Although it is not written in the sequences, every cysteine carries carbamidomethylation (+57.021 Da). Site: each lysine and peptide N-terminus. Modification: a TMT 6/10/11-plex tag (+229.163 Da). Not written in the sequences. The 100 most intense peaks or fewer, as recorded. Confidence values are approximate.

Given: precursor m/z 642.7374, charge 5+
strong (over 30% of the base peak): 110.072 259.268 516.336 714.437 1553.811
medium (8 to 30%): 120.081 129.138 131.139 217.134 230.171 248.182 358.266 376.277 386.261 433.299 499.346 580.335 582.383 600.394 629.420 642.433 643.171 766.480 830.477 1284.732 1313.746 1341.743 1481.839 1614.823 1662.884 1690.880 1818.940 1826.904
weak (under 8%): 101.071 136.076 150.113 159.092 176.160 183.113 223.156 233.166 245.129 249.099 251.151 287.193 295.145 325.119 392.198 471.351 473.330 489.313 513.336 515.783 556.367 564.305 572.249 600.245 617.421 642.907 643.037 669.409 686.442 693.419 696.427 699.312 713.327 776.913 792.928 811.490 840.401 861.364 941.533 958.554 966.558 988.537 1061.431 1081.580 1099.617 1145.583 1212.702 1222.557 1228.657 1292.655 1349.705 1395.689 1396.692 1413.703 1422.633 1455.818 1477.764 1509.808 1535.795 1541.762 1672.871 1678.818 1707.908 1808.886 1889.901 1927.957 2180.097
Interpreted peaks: y1 +K at 376.277; y2 +G at 433.299; y3 +M[Oxidation] at 580.335; y4 +L at 693.419; y5 +H at 830.477; y7^2+ +AE at 515.783; y8 +D at 1145.583; y9 +F at 1292.655; b1 +G at 287.193; b2 +V at 386.261; b3 +I at 499.346; b4 +T at 600.394; b5 +N at 714.437; b6 +P at 811.490; b7 +F at 958.554; b12 at 1553.811; b13 +H at 1690.880; b14 +Q at 1818.940; b17 +VFD at 2180.097; y3-CH4SO at 516.336; y4-CH4SO at 629.420; y5-CH4SO at 766.480; y7-CH4SO at 966.558; y9-CH4SO at 1228.657; y14-CH4SO at 1826.904; y15-CH4SO at 1927.957; b4-H2O at 582.383; b5-H2O at 696.427; b7-NH3 at 941.533; b13-H2O at 1672.871; a2 at 358.266; a3 at 471.351; a5 at 686.442; a13 at 1662.884; internal PF-CO at 217.134; internal HL-CO at 223.156; internal PF at 245.129; internal HL at 251.151; internal FF at 295.145; internal PFF at 392.198; immonium Q at 101.071; immonium H at 110.072; immonium F at 120.081; whole tag at 230.171; reporter at 129.138; reporter at 131.139
Candidate: GVITNPFFLTPDHQVFDAEHLM[Oxidation]GK with a sodium ion in place of a proton (+21.982 Da); the site is not settled 0.90
Taxon: Bacillus subtilis
Neutral mass: 3208.651 Da

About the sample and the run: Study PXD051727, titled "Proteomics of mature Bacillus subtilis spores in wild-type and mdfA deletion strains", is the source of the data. The sample originates from Bacillus subtilis PY79. The sample: strain: PY79; material: mature spores; extract: high pH reversed-phase peptide fraction; fraction: 6. Enzymatic digestion was performed using trypsin. The data come from Orbitrap Fusion.